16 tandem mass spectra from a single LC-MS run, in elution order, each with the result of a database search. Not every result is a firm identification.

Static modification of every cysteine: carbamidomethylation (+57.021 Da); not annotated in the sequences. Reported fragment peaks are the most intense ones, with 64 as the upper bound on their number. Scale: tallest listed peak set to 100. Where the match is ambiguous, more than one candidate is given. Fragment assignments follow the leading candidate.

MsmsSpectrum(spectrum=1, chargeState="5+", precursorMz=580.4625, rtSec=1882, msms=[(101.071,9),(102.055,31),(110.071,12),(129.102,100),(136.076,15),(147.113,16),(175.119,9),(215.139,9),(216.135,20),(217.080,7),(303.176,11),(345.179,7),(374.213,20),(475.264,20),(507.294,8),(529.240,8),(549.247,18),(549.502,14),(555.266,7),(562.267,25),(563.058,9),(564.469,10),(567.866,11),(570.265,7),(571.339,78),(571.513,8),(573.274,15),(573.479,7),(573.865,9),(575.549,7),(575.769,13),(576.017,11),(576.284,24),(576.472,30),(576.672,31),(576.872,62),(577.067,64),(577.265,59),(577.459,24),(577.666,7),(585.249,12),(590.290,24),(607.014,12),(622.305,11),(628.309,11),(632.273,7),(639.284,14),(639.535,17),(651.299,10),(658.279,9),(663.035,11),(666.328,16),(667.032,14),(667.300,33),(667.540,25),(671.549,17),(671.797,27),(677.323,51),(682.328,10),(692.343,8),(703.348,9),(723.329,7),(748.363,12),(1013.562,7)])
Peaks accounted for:
175.119,y1
303.176,y2
374.213,y3
475.264,y4
590.290,y5
677.323,y6
748.363,y7
628.309,y11++
692.343,y12++
563.058,y25^5
216.135,b2
345.179,b3
585.249,b11++
576.872,parent-H2O^5
577.067,parent-NH3^5
101.071,imm(Q)
102.055,imm(E)
110.071,imm(H)
136.076,imm(Y)
577.265,parent-NH3^5 M+1
Best match: SKEASNDHANDM(ox)AQKTKDYASDTAQR (0.90)
Bond coverage: 13 of 25

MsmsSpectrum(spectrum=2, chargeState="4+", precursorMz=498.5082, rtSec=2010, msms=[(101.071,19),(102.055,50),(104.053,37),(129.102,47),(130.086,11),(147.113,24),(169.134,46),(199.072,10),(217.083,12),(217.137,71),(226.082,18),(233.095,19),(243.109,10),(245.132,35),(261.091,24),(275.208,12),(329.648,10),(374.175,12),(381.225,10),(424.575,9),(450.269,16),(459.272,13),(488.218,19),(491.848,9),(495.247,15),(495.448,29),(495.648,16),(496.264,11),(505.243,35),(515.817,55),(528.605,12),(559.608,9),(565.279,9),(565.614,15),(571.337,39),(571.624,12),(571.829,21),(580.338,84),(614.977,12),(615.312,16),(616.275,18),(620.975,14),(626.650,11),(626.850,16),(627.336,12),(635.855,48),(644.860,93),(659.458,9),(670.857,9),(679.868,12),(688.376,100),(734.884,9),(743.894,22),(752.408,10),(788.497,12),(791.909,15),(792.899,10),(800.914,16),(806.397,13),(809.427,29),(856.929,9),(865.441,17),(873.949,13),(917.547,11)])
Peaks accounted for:
147.113,y1
275.208,y2
659.458,y5
788.497,y6
917.547,y7
459.272,y7++
515.817,y8++
580.338,y9++
644.860,y10++
688.376,y11++
752.408,y12++
809.427,y13++
873.949,y14++
626.650,y15+++
245.132,b2
374.175,b3
488.218,b4
616.275,b5
129.102,y1-H2O
130.086,y1-NH3
450.269,y7-H2O++
571.337,y9-H2O++
571.829,y9-NH3++
635.855,y10-H2O++
679.868,y11-NH3++
743.894,y12-NH3++
800.914,y13-NH3++
865.441,y14-NH3++
217.137,a2
199.072,internal-SE-H2O
217.083,internal-SE
233.095,internal-ME-CO
243.109,internal-NQ
261.091,internal-ME
101.071,imm(Q)
102.055,imm(E)
104.053,imm(M)
Best match: IMENQSEELEEKQKKK (0.99)
Bond coverage: 13 of 15

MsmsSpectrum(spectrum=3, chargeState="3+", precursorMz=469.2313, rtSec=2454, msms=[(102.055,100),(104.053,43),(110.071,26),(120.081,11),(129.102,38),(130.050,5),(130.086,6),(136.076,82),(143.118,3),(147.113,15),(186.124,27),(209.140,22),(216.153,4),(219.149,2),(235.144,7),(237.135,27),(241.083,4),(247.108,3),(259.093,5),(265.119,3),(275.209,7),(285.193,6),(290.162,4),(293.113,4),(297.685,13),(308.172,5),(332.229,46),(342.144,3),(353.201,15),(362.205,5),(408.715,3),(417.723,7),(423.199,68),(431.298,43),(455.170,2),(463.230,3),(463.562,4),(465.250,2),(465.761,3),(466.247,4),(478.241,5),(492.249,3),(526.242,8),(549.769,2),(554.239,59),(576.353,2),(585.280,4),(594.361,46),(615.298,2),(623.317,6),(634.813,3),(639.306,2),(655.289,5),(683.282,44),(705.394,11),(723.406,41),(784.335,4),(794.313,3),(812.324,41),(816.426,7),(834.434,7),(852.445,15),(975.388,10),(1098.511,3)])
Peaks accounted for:
147.113,y1
275.209,y2
332.229,y3
431.298,y4
216.153,y4++
594.361,y5
297.685,y5++
723.406,y6
362.205,y6++
852.445,y7
492.249,y8++
1098.511,y9
585.280,y10++
634.813,y11++
237.135,b2
308.172,b3
423.199,b4
554.239,b5
683.282,b6
342.144,b6++
812.324,b7
975.388,b8
129.102,y1-H2O
130.086,y1-NH3
705.394,y6-H2O
353.201,y6-H2O++
834.434,y7-H2O
417.723,y7-H2O++
290.162,b3-H2O
794.313,b7-H2O
209.140,a2
526.242,a5
655.289,a6
784.335,a7
463.230,parent-H2O+++
186.124,internal-GK
241.083,internal-EE-H2O
259.093,internal-EE
265.119,internal-EY-CO
285.193,internal-VGK
293.113,internal-EY
102.055,imm(E)
104.053,imm(M)
110.071,imm(H)
136.076,imm(Y)
463.562,parent-H2O+++ M+1
Best match: HVADMEEYVGKK (0.99)
Bond coverage: 11 of 11

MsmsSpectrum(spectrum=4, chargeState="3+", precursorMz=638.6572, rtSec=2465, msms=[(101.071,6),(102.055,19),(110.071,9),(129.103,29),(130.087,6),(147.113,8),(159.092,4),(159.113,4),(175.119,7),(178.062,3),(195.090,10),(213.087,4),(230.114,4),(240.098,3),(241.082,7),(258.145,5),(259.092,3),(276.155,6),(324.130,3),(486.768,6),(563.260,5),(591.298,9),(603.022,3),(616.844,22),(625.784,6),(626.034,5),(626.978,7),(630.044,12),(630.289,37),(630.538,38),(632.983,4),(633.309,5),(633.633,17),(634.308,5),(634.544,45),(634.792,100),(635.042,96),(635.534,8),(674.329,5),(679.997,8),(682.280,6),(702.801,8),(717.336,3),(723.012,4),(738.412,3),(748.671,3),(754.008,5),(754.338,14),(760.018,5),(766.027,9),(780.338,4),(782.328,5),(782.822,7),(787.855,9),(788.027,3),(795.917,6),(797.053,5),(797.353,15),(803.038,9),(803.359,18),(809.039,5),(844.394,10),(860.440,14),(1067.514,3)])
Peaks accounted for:
175.119,y1
616.844,y10++
738.412,y12++
795.917,y13++
860.440,y14++
195.090,b2
324.130,b3
682.280,b6
632.983,parent-NH3+++
102.055,imm(E)
110.071,imm(H)
Best match: GHEDKDARDTLEMIKR (0.90)
Bond coverage: 5 of 15

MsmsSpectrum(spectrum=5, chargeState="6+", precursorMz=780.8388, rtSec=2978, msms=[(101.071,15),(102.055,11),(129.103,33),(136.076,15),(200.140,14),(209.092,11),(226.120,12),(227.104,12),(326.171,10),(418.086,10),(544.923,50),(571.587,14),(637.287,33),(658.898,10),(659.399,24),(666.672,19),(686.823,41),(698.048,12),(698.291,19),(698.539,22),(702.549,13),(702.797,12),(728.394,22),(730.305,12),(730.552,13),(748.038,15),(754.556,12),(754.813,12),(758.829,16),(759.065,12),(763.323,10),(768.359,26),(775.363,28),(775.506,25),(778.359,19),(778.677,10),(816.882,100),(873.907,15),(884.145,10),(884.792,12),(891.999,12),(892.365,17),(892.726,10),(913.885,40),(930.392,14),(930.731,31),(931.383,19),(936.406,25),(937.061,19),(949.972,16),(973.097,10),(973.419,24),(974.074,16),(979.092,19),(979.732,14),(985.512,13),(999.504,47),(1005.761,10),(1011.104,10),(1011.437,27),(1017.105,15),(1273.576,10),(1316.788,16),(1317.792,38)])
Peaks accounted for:
1273.576,y10
637.287,y10++
686.823,y11++
768.359,y12++
816.882,y13++
544.923,y13+++
873.907,y14++
758.829,b12++
698.291,b6-H2O
1011.437,b16-NH3++
101.071,a1
200.140,a2
102.055,imm(E)
136.076,imm(Y)
Best match: QVEEETREKEEEHQEQHEEEQDQNPYVFEEDKDFSTR (0.60)

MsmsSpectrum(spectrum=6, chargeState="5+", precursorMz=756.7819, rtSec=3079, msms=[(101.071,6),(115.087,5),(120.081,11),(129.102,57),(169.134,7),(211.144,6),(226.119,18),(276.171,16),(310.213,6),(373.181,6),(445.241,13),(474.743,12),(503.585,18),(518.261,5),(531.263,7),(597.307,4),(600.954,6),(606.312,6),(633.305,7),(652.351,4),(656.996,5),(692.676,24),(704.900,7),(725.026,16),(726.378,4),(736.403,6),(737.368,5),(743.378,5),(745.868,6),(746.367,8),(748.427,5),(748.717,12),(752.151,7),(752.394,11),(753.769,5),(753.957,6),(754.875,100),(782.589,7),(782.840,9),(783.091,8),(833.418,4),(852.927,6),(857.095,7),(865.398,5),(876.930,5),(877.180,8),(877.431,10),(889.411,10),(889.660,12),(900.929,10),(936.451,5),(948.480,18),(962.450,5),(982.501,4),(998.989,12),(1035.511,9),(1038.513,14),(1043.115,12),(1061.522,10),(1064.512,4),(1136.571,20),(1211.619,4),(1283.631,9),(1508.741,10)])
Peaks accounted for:
445.241,y4
736.403,y6
948.480,y8
474.743,y8++
1035.511,y9
518.261,y9++
1136.571,y10
1283.631,y11
1508.741,y13
754.875,y13++
503.585,y13+++
852.927,y15++
857.095,y23+++
1061.522,y28+++
276.171,b2
1211.619,b10
606.312,b10++
1038.513,b18++
692.676,b18+++
725.026,b19+++
129.102,y1-H2O
833.418,y7-H2O
745.868,y13-H2O++
746.367,y13-NH3++
597.307,b10-H2O++
226.119,internal-PQ
101.071,imm(Q)
120.081,imm(F)
Best match: KFPPQQQQTQPGKEHAMNPVPQFTSPDYKPSNK (0.90)
Bond coverage: 12 of 32

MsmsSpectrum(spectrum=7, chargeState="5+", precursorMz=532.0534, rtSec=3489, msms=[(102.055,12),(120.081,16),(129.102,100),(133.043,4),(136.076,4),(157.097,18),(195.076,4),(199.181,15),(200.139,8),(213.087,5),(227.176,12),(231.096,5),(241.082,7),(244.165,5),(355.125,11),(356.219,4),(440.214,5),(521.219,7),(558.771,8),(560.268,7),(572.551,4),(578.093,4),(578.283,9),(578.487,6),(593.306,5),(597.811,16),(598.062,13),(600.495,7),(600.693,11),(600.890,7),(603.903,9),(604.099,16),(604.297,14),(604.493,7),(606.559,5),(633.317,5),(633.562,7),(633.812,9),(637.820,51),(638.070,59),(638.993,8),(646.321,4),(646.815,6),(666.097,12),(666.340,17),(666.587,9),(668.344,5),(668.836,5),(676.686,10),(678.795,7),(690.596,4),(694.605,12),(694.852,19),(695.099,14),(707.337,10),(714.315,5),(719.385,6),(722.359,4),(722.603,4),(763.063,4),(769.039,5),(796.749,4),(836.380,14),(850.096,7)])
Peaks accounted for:
521.219,y8++
678.795,y11++
714.315,y12++
200.139,b2
558.771,b11++
102.055,imm(E)
133.043,imm(C(cam))
136.076,imm(Y)
Best match: AKTSDAKDPMAIASDLGYDENCKR (0.60)

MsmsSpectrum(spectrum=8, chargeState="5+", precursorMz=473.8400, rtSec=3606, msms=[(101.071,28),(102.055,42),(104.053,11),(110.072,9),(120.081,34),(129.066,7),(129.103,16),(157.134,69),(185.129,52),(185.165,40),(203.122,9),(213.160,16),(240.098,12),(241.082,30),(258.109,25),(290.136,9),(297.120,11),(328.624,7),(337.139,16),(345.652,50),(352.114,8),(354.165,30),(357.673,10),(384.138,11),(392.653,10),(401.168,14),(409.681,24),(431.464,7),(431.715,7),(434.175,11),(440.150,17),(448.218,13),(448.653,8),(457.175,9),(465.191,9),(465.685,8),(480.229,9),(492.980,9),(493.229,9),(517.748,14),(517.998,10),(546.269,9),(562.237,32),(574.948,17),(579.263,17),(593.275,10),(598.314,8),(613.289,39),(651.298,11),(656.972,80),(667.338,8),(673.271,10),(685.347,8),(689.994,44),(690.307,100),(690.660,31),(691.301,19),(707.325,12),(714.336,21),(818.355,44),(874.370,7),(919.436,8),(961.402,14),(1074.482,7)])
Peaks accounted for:
480.229,y4
714.336,y6
357.673,y6++
874.370,y7
961.402,y8
1074.482,y9
574.948,y15+++
919.436,y16++
613.289,y16+++
656.972,y17+++
689.994,y18+++
185.129,b2
157.134,a2
101.071,imm(Q)
104.053,imm(M)
110.072,imm(H)
Best match: IALVMDGRGHLQISCPHMSSR (0.99)
Bond coverage: 10 of 20

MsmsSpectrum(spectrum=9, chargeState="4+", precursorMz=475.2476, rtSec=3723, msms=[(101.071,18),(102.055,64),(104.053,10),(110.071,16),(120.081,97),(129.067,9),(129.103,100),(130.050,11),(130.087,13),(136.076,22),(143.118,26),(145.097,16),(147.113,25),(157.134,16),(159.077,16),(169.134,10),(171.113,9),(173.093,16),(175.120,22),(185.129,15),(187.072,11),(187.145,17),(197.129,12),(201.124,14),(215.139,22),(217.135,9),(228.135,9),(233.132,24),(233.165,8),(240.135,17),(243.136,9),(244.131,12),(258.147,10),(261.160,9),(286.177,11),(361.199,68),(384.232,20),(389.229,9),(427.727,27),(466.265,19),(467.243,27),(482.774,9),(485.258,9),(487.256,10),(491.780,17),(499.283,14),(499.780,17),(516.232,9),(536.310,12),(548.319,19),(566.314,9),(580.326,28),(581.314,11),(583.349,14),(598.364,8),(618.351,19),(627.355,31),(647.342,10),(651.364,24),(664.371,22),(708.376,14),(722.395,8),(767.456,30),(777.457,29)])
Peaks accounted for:
147.113,y1
491.780,y8++
548.319,y9++
627.355,y11++
185.129,b2
516.232,b5
129.103,y1-H2O
130.087,y1-NH3
566.314,y4-NH3
482.774,y8-H2O++
618.351,y11-H2O++
157.134,a2
102.055,imm(E)
110.071,imm(H)
Best match: LADDTEGTIEAAKWLHK (0.90)
Bond coverage: 6 of 16

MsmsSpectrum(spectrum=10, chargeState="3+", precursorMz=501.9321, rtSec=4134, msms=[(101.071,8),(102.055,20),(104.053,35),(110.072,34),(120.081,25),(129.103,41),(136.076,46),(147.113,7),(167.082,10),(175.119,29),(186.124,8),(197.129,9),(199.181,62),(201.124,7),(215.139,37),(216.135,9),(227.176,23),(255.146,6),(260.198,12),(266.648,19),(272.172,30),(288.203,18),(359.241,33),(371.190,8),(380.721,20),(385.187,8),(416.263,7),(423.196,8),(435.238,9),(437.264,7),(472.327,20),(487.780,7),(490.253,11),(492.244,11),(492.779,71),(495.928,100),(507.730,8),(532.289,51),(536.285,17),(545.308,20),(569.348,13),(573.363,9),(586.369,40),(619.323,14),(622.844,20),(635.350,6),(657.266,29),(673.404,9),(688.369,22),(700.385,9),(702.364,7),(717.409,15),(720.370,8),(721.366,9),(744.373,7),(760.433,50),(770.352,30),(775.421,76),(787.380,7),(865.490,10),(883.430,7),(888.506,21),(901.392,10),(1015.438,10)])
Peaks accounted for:
175.119,y1
288.203,y2
359.241,y3
472.327,y4
586.369,y5
717.409,y6
622.844,y10++
688.369,y11++
787.380,b6
569.348,y5-NH3
700.385,y6-NH3
657.266,b5-NH3
770.352,b6-NH3
385.187,b6-H2O++
901.392,b7-NH3
1015.438,b8-NH3
507.730,b8-H2O++
101.071,a1
495.928,parent-H2O+++
102.055,imm(E)
104.053,imm(M)
Best match: QMERELMNLAIR (0.99)
Bond coverage: 8 of 11

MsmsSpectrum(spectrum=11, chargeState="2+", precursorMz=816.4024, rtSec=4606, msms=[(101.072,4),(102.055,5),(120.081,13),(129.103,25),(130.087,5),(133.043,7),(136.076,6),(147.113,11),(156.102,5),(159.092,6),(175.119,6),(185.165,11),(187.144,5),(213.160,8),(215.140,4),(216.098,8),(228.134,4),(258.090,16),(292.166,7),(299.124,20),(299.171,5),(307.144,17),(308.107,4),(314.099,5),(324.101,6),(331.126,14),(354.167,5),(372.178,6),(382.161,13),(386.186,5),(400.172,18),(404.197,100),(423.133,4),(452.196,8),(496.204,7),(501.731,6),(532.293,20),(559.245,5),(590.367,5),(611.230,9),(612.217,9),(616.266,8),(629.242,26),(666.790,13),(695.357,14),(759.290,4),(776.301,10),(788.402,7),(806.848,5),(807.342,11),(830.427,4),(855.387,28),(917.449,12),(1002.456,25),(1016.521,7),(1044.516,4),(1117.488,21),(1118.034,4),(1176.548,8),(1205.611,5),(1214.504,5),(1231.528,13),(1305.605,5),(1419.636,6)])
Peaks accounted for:
175.119,y1
788.402,y6
917.449,y7
1016.521,y8
1176.548,y9
1419.636,y11
213.160,b2
185.165,a2
102.055,imm(E)
133.043,imm(C(cam))
159.092,imm(W)
Best match: VLNECVEAENWLR (0.90)
Bond coverage: 6 of 12

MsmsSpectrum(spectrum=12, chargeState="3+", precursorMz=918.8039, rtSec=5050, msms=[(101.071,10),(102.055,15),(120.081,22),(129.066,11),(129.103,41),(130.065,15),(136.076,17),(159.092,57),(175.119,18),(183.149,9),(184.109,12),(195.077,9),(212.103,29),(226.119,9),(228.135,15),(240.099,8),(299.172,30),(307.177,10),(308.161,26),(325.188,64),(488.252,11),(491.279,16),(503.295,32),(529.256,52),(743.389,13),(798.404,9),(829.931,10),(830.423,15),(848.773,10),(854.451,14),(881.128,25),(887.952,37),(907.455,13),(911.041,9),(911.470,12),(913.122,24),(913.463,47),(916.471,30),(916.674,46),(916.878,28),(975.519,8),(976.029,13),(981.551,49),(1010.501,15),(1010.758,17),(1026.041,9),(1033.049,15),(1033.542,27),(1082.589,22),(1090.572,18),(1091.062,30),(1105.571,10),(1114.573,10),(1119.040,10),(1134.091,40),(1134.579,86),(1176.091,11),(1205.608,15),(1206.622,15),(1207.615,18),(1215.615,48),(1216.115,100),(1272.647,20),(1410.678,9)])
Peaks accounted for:
175.119,y1
981.551,y8
491.279,y8++
1082.589,y9
976.029,y16++
1033.049,y17++
212.103,b2
325.188,b3
488.252,b4
195.077,b2-NH3
307.177,b3-H2O
308.161,b3-NH3
184.109,a2
101.071,imm(Q)
102.055,imm(E)
120.081,imm(F)
136.076,imm(Y)
1033.542,y17++ M+1
Best match: NPIYSNNFGKFFEITPEKNPQLR selected as M+1 (0.90)
Bond coverage: 8 of 22

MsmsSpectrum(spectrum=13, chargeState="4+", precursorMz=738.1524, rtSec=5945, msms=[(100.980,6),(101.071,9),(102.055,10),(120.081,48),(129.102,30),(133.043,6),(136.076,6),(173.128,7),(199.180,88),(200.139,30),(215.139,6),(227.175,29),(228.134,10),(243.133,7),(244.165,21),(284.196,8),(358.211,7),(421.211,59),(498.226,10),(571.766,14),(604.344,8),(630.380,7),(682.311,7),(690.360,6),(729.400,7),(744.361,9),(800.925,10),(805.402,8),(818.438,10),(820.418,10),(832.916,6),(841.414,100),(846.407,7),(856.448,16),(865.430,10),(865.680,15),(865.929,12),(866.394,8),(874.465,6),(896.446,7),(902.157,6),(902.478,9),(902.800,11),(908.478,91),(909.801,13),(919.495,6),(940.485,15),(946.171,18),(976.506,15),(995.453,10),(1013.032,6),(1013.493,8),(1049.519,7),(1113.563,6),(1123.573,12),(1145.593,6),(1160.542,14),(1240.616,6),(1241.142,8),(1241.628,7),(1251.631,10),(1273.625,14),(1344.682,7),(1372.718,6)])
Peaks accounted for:
244.165,y2
358.211,y3
604.344,y5
820.418,y7
919.495,y8
976.506,y9
1123.573,y10
1251.631,y11
690.360,y12++
1113.563,y19++
856.448,y22+++
908.478,y24+++
946.171,y25+++
227.175,b2
284.196,b3
902.800,b24+++
129.102,y1-H2O
199.180,a2
200.139,internal-AK
215.139,internal-LT
101.071,imm(Q)
102.055,imm(E)
120.081,imm(F)
Best match: IIGVDLLTNRFEQAKQFGVTDFVNPK (0.99)
Bond coverage: 14 of 25

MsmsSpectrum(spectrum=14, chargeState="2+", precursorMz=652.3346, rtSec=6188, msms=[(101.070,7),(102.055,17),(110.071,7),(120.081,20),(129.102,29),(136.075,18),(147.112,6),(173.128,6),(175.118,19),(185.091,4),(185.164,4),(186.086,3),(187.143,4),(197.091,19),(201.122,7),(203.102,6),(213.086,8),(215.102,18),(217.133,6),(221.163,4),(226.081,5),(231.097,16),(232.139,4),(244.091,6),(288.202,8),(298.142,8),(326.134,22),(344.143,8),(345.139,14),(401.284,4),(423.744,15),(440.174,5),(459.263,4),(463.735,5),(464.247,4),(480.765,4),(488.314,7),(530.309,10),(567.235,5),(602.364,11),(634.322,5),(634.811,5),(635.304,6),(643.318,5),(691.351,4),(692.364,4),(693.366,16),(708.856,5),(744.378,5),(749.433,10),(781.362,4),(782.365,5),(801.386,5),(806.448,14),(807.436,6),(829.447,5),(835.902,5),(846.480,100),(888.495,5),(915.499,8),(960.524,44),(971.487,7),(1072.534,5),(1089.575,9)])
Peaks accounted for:
175.118,y1
288.202,y2
401.284,y3
488.314,y4
602.364,y5
749.433,y6
846.480,y7
423.744,y7++
960.524,y8
480.765,y8++
1089.575,y9
215.102,b2
344.143,b3
829.447,y7-NH3
1072.534,y9-NH3
197.091,b2-H2O
326.134,b3-H2O
440.174,b4-H2O
173.128,internal-SI-CO
201.122,internal-SI
203.102,internal-TE-CO
213.086,internal-TE-H2O
226.081,internal-EN-H2O
231.097,internal-TE
244.091,internal-EN
345.139,internal-TEN
102.055,imm(E)
120.081,imm(F)
Best match: (ac)-ATENPFNSILR (0.99)
Bond coverage: 9 of 10

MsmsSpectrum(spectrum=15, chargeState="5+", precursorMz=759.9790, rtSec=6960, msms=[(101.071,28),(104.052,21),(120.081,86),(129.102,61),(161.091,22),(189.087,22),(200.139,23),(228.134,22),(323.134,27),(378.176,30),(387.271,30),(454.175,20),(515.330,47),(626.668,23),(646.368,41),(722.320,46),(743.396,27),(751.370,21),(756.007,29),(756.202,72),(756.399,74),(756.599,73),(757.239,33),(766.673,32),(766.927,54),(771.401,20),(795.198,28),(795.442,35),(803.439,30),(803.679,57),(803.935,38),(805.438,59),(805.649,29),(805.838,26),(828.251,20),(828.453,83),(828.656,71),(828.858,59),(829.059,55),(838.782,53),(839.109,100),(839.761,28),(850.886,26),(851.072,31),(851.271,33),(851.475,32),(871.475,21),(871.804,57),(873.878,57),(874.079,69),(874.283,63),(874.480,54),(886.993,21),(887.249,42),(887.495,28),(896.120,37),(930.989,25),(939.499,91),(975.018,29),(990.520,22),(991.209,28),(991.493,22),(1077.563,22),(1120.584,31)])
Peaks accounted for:
387.271,y3
515.330,y4
646.368,y5
939.499,y16++
626.668,y16+++
975.018,y17++
1120.584,y20++
722.320,b13++
850.886,b16++
930.989,y16-NH3++
101.071,imm(Q)
104.052,imm(M)
120.081,imm(F)
Best match: GKQQEEENEGSNILSGFAPEFLKEAFGVNMQIVR (0.60)

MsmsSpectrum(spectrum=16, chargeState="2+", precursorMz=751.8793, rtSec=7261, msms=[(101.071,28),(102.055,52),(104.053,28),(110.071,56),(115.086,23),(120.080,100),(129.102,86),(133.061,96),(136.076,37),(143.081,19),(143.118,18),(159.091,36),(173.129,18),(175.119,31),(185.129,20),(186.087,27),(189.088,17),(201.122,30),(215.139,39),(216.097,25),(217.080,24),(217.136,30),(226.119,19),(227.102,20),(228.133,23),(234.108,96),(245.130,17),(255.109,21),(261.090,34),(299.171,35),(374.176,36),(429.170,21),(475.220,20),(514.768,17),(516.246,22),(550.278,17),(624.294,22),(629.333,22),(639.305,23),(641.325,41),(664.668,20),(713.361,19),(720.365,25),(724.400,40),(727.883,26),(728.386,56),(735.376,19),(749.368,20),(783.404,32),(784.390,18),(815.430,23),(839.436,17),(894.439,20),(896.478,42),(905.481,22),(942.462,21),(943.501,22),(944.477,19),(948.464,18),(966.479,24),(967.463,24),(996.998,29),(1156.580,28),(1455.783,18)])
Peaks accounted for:
133.061,y1
234.108,y2
720.365,y6
143.081,b2
429.170,b5
641.325,b7
783.404,b9
896.478,b10
1156.580,b12
216.097,y2-H2O
217.080,y2-NH3
943.501,y9-H2O
944.477,y9-NH3
624.294,b7-NH3
115.086,a2
374.176,internal-IME
475.220,internal-MELT
102.055,imm(E)
104.053,imm(M)
Best match: AANGDIVAAIMELTN (0.99)
Bond coverage: 8 of 14

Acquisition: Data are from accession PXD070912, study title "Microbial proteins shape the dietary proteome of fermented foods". Sample details: material: tempeh; extract: SDS lysate, S-Trap tryptic peptides. Proteolysis was carried out with trypsin. Spectra from Orbitrap Exploris 480, fragmentation method HCD.